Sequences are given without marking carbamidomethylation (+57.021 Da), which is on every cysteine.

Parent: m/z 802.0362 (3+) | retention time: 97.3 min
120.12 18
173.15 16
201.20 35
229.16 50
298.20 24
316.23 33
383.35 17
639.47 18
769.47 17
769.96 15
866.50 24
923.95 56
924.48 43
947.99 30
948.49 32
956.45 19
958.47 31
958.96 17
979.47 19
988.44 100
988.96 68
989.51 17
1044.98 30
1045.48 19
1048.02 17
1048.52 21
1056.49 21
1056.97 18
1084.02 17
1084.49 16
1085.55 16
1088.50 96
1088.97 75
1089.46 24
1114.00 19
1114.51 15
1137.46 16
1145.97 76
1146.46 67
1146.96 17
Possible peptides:
1. IDSLEDQIEEFSKDTM(ox)QMTK: 0.55
2. IDSLEDQIEEFSKDTMQM(ox)TK: 0.35
Same sequence; the site is what is uncertain.
Ions assigned, taking the likeliest candidate: {"immonium F": 120.12, "a2": 201.20, "b2": 229.16, "b3-H2O": 298.20, "b3": 316.23, "y14 2+": 866.50, "y15 2+": 923.95, "y16-H2O 2+": 979.47, "y16 2+": 988.44, "y17 2+": 1044.98, "y18 2+": 1088.50, "y19-NH3 2+ or y19-H2O 2+": 1137.46, "y19 2+": 1145.97}

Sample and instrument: Species sampled: Homo sapiens. Digestion was done with trypsin. For these measurements the instrument was Orbitrap Fusion Lumos and fragmentation was done by HCD. Fragment tolerance: 0.5 m/z.